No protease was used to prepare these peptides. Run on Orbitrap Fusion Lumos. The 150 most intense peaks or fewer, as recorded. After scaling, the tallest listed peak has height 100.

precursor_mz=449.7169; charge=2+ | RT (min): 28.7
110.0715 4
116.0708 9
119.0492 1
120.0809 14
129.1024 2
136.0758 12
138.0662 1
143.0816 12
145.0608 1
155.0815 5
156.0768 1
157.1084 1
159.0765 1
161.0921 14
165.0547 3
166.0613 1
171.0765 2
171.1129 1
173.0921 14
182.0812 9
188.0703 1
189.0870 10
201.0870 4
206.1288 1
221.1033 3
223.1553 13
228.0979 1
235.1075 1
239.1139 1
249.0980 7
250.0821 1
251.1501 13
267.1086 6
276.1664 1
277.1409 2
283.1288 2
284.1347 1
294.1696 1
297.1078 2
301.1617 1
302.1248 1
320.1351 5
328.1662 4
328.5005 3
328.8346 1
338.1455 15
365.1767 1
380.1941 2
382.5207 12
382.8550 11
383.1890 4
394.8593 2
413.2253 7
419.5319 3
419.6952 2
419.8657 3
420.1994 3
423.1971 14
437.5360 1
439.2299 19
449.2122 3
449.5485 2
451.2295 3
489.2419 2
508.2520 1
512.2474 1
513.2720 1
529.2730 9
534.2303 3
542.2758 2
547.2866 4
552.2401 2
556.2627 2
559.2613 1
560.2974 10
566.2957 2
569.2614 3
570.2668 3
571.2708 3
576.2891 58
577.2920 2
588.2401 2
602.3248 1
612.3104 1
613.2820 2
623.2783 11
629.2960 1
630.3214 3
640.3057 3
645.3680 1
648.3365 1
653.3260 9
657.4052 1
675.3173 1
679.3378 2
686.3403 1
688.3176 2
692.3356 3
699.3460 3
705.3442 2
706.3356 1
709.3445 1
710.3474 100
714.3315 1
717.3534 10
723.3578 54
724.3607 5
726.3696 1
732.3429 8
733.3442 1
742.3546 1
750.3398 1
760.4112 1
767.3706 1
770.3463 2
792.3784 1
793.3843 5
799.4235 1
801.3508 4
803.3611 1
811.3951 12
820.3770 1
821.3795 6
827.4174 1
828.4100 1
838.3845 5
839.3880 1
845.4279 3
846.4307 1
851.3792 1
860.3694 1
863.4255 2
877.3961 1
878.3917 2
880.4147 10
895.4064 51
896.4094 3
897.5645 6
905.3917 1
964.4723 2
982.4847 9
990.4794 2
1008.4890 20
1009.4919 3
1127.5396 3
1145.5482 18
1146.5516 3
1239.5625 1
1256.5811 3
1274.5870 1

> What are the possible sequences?
1) STGSRLDY, probability 0.99

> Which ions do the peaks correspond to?
Imm-Y 136.0758
a2+ 161.0921
b2-H2O+ 171.0765
y1+ 182.0812
b2+ 189.0870
b3-H2O+ 228.0979
y2+ 297.1078
int(GSR) 301.1617
b5+ 489.2419
y4+ 566.2957
b6+ 602.3248
y5+ 653.3260
y6-H2O+ 692.3356
b7-H2O+ 699.3460
y6+ 710.3474
b7+ 717.3534
y7-H2O+ 793.3843
y7+ 811.3951
Another precursor seems to contribute: AEHLGDFHRTY, 3+, precursor 449.21. Ions: b2+ 201.0870, y2+ 283.1288, b3+ 338.1455, y3+ 439.2299, b4+ 451.2295, b5+ 508.2520, y4+ 576.2891, b6+ 623.2783, y5+ 723.3578, b7+ 770.3463, y6+ 838.3845, y7+ 895.4064, y8+ 1008.4890, y9+ 1145.5482, y10+ 1274.5870